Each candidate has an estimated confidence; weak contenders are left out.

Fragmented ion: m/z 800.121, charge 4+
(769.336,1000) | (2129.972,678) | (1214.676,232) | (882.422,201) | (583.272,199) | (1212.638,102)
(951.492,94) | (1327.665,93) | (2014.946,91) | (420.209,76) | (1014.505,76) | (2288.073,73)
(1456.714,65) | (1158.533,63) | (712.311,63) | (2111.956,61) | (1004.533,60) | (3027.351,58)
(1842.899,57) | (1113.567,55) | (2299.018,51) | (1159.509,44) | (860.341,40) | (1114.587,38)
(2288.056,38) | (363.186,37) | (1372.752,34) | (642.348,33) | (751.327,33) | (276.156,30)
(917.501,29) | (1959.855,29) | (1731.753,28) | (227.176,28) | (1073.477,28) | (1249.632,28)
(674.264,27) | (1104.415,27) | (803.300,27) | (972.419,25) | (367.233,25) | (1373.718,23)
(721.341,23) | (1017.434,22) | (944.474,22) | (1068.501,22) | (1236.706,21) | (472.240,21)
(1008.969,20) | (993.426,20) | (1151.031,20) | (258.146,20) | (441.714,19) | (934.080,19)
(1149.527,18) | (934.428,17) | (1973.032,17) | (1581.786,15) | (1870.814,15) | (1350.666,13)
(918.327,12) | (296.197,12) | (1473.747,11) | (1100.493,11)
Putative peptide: GLLDSGVKEDVVDEKEEGDDWLGEYGSEK (confidence 0.99)
Modified residues: none
Calculated monoisotopic mass: 3196.4572 Da
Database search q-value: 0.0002
Source protein: Signal recognition particle receptor subunit beta (SMACR_09603, A0A8S8ZKY3)
Position in protein: 288-316
Taxon: Sordaria macrospora
Neutral mass: 3196.455 Da
Order not fixed by the main ion series: G1-L2, L3-V7, K8-E9, K15-E17, G18-D19, E28-K29
Annotation:
(769.336,1000) "y7" | (2129.972,678) "b20" | (1214.676,232) "unknown" | (882.422,201) "y8" | (583.272,199) "y5" | (1212.638,102) "b12"
(951.492,94) "unknown" | (1327.665,93) "b13" | (2014.946,91) "b19" | (420.209,76) "y4" | (1014.505,76) "b10" | (2288.073,73) "unknown"
(1456.714,65) "b14" | (1158.533,63) "b21++" | (712.311,63) "y6" | (2111.956,61) "b20-H2O" | (1004.533,60) "unknown" | (3027.351,58) "y27"
(1842.899,57) "b17" | (1113.567,55) "b11" | (2299.018,51) "y20" | (1159.509,44) "unknown" | (860.341,40) "unknown" | (1114.587,38) "unknown"
(2288.056,38) "unknown" | (363.186,37) "y3" | (1372.752,34) "unknown" | (642.348,33) "b7" | (751.327,33) "y7-H2O" | (276.156,30) "y2"
(917.501,29) "unknown" | (1959.855,29) "unknown" | (1731.753,28) "unknown" | (227.176,28) "internal-LL" | (1073.477,28) "unknown" | (1249.632,28) "unknown"
(674.264,27) "unknown" | (1104.415,27) "unknown" | (803.300,27) "unknown" | (972.419,25) "unknown" | (367.233,25) "unknown" | (1373.718,23) "unknown"
(721.341,23) "unknown" | (1017.434,22) "unknown" | (944.474,22) "unknown" | (1068.501,22) "y9" | (1236.706,21) "unknown" | (472.240,21) "internal-VKED"
(1008.969,20) "unknown" | (993.426,20) "y17++" | (1151.031,20) "unknown" | (258.146,20) "y2-H2O" | (441.714,19) "y8++" | (934.080,19) "unknown"
(1149.527,18) "b21-H2O++" | (934.428,17) "unknown" | (1973.032,17) "unknown" | (1581.786,15) "unknown" | (1870.814,15) "y16" | (1350.666,13) "unknown"
(918.327,12) "unknown" | (296.197,12) "unknown" | (1473.747,11) "unknown" | (1100.493,11) "unknown"

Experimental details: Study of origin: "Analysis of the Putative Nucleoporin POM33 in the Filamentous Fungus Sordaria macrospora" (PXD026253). The sample derives from Sordaria macrospora. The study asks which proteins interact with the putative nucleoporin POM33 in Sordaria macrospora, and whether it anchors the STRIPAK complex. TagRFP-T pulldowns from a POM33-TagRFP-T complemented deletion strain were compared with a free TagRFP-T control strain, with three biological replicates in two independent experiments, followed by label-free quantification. Mycelium grown 3 d in liquid BMM; anti-TagRFP-T immunoprecipitation on Protein G Dynabeads; SDS-PAGE, lanes cut into 4 pieces, tryptic in-gel digestion, C18 StageTips; nanoLC C18 94 min gradient, Q Exactive HF, top10 HCD DDA; MaxQuant LFQ. Sample conditions: material: mycelium; medium: biomalt maize medium (BMM), liquid; time: 3 days growth; extract: anti-TagRFP-T pulldown, in-gel tryptic digest. The protease here was trypsin. Instrument | Q Exactive HF. Peaks come from MaxQuant's processed lists, in which most multiply charged fragments are given as 1+.